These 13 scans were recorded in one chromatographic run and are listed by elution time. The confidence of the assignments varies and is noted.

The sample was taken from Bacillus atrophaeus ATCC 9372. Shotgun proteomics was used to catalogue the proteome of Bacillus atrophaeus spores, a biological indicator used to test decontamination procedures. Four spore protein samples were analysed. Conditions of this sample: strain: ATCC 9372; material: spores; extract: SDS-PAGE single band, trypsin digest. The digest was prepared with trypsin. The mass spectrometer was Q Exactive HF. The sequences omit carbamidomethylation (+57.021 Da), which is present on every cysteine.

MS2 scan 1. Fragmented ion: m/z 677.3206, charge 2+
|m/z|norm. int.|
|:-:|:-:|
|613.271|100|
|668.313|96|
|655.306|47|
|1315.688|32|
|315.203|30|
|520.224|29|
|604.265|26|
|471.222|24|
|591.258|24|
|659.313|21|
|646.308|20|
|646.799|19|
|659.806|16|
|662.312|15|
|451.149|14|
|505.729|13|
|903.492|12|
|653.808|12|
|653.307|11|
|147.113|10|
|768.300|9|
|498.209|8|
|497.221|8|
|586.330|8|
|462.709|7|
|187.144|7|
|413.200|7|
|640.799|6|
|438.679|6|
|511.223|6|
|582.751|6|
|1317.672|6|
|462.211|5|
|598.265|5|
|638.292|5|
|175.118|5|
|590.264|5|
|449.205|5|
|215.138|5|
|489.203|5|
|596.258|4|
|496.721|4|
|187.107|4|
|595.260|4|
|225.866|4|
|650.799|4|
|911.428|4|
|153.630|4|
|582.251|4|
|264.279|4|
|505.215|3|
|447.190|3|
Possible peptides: no confident match

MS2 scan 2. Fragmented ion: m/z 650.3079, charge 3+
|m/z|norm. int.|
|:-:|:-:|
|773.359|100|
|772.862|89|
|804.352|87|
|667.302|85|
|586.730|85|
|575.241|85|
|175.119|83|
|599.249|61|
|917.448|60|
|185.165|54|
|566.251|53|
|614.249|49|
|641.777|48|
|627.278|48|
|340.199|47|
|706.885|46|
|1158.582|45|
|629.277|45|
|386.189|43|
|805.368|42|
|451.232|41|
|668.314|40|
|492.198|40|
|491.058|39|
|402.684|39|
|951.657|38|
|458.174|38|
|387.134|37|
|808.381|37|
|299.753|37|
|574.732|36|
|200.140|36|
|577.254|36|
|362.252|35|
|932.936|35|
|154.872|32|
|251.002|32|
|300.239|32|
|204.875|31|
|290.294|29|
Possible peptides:
1. GM[Oxidation]KAPECAGIIHTDFER via the M+1 peak (99%)
Share of listed intensity explained: 43% | Bonds covered: 9 of 16 | Taxon: Bacillus atrophaeus
Marked peaks:
175.119  y1+
451.232  y3+
566.251  y4+
667.302  y5+
804.352  y6+
402.684  y6++
917.448  y7+
1158.582  y10+
772.862  y13++
808.381  y14++
340.199  b4-CH4SO+
386.189  b4-H2O+
387.134  int. PEC
773.359  y13++ isotope

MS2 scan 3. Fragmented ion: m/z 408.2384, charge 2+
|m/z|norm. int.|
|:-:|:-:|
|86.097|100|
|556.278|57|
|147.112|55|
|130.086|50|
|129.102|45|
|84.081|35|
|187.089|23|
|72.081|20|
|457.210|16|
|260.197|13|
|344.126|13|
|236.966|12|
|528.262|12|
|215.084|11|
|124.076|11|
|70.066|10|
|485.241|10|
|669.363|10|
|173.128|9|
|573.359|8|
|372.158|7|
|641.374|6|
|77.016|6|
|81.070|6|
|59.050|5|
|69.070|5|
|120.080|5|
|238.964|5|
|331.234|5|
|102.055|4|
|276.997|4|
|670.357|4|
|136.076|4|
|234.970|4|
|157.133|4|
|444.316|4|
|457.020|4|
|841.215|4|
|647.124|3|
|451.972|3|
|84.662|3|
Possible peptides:
1. M[Oxidation]LE[Dehydrated]LAIK (50%)
Marked peaks:
147.112  y1+
260.197  y2+
331.234  y3+
444.316  y4+
372.158  b3+
485.241  b4+
556.278  b5+
669.363  b6+
129.102  y1-H2O+
130.086  y1-NH3+
84.081  imm. K-NH3
86.097  imm. L/I

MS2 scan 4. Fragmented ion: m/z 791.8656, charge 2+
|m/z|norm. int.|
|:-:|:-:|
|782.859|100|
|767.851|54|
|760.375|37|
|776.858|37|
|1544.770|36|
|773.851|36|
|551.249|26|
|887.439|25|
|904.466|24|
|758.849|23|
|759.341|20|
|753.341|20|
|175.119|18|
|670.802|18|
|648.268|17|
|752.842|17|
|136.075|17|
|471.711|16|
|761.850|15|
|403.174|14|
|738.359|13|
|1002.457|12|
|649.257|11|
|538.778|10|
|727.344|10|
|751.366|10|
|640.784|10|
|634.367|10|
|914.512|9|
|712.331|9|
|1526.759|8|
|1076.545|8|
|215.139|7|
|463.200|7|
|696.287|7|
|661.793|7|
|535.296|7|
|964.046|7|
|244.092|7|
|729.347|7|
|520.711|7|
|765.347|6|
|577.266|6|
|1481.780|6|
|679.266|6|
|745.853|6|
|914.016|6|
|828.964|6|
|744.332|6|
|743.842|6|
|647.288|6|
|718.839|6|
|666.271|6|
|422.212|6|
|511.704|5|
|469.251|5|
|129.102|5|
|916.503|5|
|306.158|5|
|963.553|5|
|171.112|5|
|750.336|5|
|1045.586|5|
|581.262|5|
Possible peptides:
1. ELPVSDNIASVNMR, carrying a calcium ion in place of two protons (+37.947 Da) at an undetermined site (40%)
Marked peaks:
175.119  y1+
306.158  y2+
904.466  y8+
670.802  y12++
727.344  y13++
679.266  b6+
403.174  y3-NH3+
887.439  y8-NH3+
520.711  y9-NH3++
661.793  y12-H2O++
215.139  a2+
782.859  p-H2O++

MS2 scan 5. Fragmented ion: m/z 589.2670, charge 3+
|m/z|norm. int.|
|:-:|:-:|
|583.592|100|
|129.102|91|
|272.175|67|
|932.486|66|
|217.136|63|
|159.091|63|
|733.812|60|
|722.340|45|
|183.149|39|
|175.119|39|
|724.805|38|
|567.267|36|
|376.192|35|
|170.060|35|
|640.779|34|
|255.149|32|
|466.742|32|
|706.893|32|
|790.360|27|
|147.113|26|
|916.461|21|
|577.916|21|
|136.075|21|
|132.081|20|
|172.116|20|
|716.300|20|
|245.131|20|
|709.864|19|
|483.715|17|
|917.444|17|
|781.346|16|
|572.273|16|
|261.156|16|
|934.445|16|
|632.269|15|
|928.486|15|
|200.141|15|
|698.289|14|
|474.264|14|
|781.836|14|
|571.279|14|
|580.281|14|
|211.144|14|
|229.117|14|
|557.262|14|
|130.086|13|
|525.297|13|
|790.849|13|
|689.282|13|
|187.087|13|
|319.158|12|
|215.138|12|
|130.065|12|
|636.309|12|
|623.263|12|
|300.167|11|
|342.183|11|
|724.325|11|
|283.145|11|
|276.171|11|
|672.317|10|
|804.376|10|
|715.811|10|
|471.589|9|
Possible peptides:
1. WIADNAEPLNIDSNR + a calcium ion in place of two protons (+37.947 Da) (site open) (90%)
Taxon: Bacillus atrophaeus
Marked peaks:
175.119  y1+
376.192  y3+
483.715  y8++
640.779  y11++
698.289  y12++
733.812  y13++
790.360  y14++
300.167  b2+
632.269  y11-NH3++
689.282  y12-H2O++
724.805  y13-H2O++
781.346  y14-H2O++
781.836  y14-NH3++
272.175  a2+
583.592  p-NH3+++
159.091  imm. W

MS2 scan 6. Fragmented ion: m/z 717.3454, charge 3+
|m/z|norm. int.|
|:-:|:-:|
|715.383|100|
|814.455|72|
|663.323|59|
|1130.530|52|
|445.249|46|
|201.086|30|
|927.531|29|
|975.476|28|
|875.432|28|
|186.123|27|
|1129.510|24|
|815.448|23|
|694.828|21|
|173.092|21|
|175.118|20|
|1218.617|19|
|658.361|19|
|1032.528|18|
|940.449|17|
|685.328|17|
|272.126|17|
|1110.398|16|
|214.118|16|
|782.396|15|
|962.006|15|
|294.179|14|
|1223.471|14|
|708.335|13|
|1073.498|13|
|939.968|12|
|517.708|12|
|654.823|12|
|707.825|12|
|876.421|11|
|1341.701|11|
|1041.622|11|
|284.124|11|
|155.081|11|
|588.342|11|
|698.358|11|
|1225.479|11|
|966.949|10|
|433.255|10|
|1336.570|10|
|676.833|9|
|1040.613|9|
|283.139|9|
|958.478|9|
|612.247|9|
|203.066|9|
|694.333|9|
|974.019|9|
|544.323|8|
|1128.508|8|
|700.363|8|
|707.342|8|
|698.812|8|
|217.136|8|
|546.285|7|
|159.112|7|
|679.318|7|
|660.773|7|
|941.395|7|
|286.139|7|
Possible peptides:
1. AEAEGEGQQGMLLVGNVGVNR plus a sodium ion in place of a proton (+21.982 Da), site not determined (90%)
Taxon: Bacillus atrophaeus
Marked peaks:
175.118  y1+
445.249  y4+
544.323  y5+
658.361  y6+
715.383  y7+
814.455  y8+
927.531  y9+
1040.613  y10+
875.432  y17++
939.968  y18++
975.476  y19++
201.086  b2+
272.126  b3+
1110.398  b11+
1336.570  b13+
698.358  y7-NH3+
966.949  y19-NH3++
173.092  a2+
186.123  int. NV-CO
214.118  int. NV
1041.622  y10+ isotope

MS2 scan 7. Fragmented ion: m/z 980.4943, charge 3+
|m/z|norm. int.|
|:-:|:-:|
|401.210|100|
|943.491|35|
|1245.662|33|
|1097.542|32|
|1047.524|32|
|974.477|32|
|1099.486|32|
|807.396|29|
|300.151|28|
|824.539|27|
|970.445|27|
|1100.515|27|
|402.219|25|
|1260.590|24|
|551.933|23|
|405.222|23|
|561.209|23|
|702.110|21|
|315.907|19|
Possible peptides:
1. TGETGDIAVHLSTPALFKEYYKDPER via the M+2 peak (60%)
Marked peaks:
401.210  y3+
807.396  y6+
970.445  y7+
1099.486  y8+
1047.524  y17++
561.209  b6+
1260.590  b23-NH3++
300.151  int. DIA

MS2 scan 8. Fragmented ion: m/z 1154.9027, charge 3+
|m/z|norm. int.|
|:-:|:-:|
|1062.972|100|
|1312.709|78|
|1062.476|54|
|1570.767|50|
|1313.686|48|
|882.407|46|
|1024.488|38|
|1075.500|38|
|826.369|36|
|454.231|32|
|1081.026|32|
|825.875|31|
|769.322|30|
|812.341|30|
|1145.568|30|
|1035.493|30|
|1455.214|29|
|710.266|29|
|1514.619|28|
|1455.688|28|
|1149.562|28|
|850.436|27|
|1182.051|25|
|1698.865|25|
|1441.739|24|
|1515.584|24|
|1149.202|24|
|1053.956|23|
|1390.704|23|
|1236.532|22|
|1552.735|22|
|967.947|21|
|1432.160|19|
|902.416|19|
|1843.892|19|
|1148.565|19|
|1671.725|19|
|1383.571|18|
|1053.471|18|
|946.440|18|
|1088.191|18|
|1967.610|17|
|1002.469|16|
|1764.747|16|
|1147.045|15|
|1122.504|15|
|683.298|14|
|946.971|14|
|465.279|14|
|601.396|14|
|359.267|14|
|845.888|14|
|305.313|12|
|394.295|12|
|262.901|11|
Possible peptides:
1. LSESHEELQMTHDLLKEEPDEELQLELVK via the M+1 peak (70%)
2. LSESHEELQMTHDLLKEEPDEELQ[Deamidated]LELVK (10%)
Marked peaks, assuming the first:
359.267  y3+
601.396  y5+
1312.709  y11+
1441.739  y12+
1570.767  y13+
1698.865  y14+
683.298  b6+
812.341  b7+
1053.471  b9+
769.322  b13++
825.875  b14++
882.407  b15++
1075.500  b18++
1035.493  b9-H2O+
1002.469  b17-NH3++
1148.565  p-H2O+++
826.369  b14++ isotope

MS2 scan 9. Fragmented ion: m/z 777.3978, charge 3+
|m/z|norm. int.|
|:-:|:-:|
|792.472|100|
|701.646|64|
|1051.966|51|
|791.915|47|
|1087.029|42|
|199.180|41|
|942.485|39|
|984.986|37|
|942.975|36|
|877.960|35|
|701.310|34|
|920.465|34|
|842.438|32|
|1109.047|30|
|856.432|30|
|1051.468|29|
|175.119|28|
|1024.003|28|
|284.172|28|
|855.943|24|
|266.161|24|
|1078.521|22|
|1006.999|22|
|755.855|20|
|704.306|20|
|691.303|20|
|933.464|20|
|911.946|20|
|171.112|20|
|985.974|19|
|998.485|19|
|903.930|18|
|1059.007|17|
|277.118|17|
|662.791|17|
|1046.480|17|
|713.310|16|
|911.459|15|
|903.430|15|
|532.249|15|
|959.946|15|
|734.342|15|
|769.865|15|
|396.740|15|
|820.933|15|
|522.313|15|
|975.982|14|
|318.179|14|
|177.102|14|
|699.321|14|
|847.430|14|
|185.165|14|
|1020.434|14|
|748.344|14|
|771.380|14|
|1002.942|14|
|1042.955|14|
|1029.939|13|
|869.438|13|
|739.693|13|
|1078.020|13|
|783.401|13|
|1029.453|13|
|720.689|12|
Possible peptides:
1. LGFEEATPIQAETIPLGLQHK and a potassium ion in place of a proton (+37.956 Da), position not fixed by the fragments (40%)
Marked peaks:
284.172  y2+
792.472  y7+
396.740  y7++
791.915  y14++
842.438  y15++
877.960  y16++
942.485  y17++
1006.999  y18++
720.689  y19+++
1109.047  y20++
171.112  b2+
318.179  b3+
748.344  b7+
266.161  y2-H2O+
783.401  y14-NH3++
869.438  y16-NH3++
933.464  y17-H2O++
998.485  y18-NH3++
771.380  p-H2O+++

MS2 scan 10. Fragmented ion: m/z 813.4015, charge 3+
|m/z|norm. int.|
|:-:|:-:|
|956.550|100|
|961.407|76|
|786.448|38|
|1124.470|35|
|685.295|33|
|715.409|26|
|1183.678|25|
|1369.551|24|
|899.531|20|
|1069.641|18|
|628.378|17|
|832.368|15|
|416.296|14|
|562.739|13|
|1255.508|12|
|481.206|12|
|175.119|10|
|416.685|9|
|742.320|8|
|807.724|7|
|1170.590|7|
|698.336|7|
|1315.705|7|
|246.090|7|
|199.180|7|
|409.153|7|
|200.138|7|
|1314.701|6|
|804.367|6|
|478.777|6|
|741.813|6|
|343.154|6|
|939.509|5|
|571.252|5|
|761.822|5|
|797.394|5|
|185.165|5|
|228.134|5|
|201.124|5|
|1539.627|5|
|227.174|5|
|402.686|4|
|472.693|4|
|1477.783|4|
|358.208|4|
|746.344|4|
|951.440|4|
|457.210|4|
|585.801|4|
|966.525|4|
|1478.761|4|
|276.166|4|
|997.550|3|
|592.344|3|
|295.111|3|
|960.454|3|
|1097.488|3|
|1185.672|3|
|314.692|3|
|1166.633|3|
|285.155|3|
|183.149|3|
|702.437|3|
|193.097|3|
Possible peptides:
1. M[Oxidation]LD[Dehydrated]VNNFEYMNIGLASPDKIR (85%)
Mass error: +2.3 ppm | Share of listed intensity explained: 75% | Bonds covered: 15 of 20 | Taxon: Bacillus atrophaeus
Marked peaks:
175.119  y1+
416.296  y3+
628.378  y5+
314.692  y5++
715.409  y6+
358.208  y6++
786.448  y7+
899.531  y8+
956.550  y9+
478.777  y9++
1069.641  y10+
1183.678  y11+
592.344  y11++
1477.783  y13+
457.210  b4+
571.252  b5+
685.295  b6+
832.368  b7+
961.407  b8+
1124.470  b9+
1255.508  b10+
1369.551  b11+
200.138  y3-NH3++
804.367  a7+
807.724  p-NH3+++
228.134  int. NI
246.090  int. MN
285.155  int. NIG
295.111  int. YM
409.153  int. YMN

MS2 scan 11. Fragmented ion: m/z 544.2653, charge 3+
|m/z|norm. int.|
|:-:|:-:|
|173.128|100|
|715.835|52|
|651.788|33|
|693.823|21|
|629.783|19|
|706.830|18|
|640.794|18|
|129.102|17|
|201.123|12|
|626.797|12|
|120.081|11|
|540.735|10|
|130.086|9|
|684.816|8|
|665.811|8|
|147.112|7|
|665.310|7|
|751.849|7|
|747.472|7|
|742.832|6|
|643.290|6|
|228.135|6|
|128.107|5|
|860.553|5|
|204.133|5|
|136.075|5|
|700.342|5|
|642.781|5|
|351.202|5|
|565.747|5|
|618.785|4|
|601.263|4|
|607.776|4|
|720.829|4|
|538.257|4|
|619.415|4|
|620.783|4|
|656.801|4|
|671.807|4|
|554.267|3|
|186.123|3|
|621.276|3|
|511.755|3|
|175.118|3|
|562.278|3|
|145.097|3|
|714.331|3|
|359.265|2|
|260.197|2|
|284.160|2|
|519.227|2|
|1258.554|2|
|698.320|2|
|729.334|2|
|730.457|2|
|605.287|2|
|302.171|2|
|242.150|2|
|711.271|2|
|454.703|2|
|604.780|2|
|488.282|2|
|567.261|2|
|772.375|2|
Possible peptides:
1. SITAPLLANMTEFGK plus a calcium ion in place of two protons (+37.947 Da), site not determined (90%)
Taxon: Bacillus atrophaeus
Marked peaks:
147.112  y1+
204.133  y2+
351.202  y3+
665.310  y12++
715.835  y13++
772.375  y14++
201.123  b2+
302.171  b3+
129.102  y1-H2O+
130.086  y1-NH3+
186.123  y2-H2O+
620.783  y11-H2O++
621.276  y11-NH3++
656.801  y12-NH3++
706.830  y13-H2O++
284.160  b3-H2O+
173.128  a2+
538.257  p-H2O+++
120.081  imm. F
665.811  y12++ isotope

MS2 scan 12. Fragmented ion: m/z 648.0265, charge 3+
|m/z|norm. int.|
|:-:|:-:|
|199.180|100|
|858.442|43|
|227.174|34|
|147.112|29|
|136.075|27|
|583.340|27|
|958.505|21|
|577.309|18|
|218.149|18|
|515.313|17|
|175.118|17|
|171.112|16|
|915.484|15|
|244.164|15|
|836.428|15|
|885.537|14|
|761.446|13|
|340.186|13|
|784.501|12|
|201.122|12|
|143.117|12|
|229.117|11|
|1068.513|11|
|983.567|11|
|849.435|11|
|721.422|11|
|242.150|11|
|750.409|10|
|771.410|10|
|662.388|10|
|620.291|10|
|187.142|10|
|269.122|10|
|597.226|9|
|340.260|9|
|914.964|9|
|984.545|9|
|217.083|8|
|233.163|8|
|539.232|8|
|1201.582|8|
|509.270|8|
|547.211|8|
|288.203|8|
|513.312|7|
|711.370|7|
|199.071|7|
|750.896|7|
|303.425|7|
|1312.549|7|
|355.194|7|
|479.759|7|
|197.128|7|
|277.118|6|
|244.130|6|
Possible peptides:
1. LLLIDAVQDPGNLGTMIR via the M+3 peak (55%)
2. LLLIDAVQ[Deamidated]DPGNLGTMIR via the M+2 peak (25%)
Marked peaks, assuming the first:
175.118  y1+
288.203  y2+
577.309  y5+
958.505  y9+
479.759  y9++
1201.582  y11+
227.174  b2+
340.260  b3+
199.180  a2+
269.122  int. PGN

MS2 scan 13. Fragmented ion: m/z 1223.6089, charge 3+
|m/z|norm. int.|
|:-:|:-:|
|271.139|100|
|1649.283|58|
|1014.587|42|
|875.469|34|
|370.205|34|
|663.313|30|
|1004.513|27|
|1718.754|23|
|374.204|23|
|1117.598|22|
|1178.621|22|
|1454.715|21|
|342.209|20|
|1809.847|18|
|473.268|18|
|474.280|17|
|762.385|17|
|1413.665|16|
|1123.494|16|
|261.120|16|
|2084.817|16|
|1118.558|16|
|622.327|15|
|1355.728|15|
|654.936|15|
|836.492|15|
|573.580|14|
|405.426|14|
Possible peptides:
1. NVGVPYIVVFLN[Deamidated]KCDMVDDEELLELVEMEVR via the M+1 peak (55%)
2. NVGVPYIVVFLNKCDMVDDEELLELVEMEVR via the M+2 peak (35%)
Taxon: Bacillus atrophaeus
Marked peaks, assuming the first:
663.313  y5+
762.385  y6+
875.469  y7+
1004.513  y8+
1117.598  y9+
1413.665  y23++
271.139  b3+
370.205  b4+
1454.715  y24-NH3++